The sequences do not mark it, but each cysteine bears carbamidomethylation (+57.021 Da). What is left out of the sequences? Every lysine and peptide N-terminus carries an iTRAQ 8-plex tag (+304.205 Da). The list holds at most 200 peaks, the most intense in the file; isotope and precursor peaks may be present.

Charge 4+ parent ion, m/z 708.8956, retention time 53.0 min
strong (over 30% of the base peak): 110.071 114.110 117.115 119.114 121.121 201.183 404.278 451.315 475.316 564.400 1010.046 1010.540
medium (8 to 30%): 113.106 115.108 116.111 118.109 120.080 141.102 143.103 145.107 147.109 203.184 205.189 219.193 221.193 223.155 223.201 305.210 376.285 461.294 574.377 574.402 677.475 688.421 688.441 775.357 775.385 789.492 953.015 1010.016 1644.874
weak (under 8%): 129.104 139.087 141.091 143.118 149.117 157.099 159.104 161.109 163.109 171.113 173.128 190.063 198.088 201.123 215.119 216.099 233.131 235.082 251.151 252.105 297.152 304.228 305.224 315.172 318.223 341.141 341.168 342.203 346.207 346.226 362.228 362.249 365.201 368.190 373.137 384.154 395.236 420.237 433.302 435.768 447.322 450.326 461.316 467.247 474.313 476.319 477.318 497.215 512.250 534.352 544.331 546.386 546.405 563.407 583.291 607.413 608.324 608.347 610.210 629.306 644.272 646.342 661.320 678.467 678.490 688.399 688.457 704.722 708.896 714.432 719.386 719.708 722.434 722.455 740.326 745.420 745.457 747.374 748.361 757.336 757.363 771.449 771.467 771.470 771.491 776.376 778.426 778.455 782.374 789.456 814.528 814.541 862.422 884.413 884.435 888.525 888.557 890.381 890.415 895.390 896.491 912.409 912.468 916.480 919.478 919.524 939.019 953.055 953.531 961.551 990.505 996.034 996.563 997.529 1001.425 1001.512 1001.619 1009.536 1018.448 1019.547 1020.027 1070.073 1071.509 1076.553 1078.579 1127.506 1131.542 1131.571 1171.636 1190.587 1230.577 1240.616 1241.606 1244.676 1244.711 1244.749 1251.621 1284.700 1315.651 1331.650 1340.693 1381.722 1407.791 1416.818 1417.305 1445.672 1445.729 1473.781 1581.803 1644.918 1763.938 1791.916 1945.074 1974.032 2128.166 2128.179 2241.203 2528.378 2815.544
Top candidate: VAVNTVIQDERDFLNHIIK
Match probability: 0.99
Modified residues: only the fixed ones
Monoisotopic mass: 2831.6119 Da
Precursor error: -20.7 ppm
Backbone bonds with an ion: 15 of 18
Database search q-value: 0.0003
Measured neutral mass: 2831.553 Da
What each peak is: {"564.400": "y2", "110.071": "imm(H)", "451.315": "y1", "404.278": "b1", "475.316": "b2", "114.110": "reporter", "119.114": "reporter", "121.121": "reporter", "1010.046": "b15^2", "117.115": "reporter", "1010.540": "b15^2+i", "574.377": "b3", "677.475": "y3", "305.210": "tag ion", "113.106": "reporter", "688.421": "b4", "115.108": "reporter", "376.285": "a1", "789.492": "b5", "116.111": "reporter", "223.155": "int HI-CO", "953.015": "b14^2", "118.109": "reporter", "1644.874": "b12", "1791.916": "b13", "251.151": "int HI", "171.113": "int AV", "198.088": "int NT-H2O", "896.491": "b13^2", "888.557": "b6", "771.467": "b5-H2O", "1945.074": "y13", "1244.711": "b9", "173.128": "int TV-CO", "2128.166": "y15-NH3", "216.099": "int NT", "201.123": "int TV", "1078.579": "b16^2", "447.322": "a2", "143.118": "int AV-CO", "546.386": "a3", "1001.619": "b7", "1070.073": "b16-NH3^2", "1001.512": "b15-NH3^2", "2241.203": "y16-H2O", "719.386": "b16^3", "916.480": "y12^2", "476.319": "b2+i", "814.541": "y4"}

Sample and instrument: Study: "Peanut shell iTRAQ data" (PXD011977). The sample was prepared from Arachis hypogaea. Conditions of this sample: run type: fraction series; material: shell; extract: high-pH reversed-phase peptide fraction; itraq channels: mixed treatment conditions. Proteins were digested with trypsin. The mass spectrometer used for acquisition was TripleTOF 5600.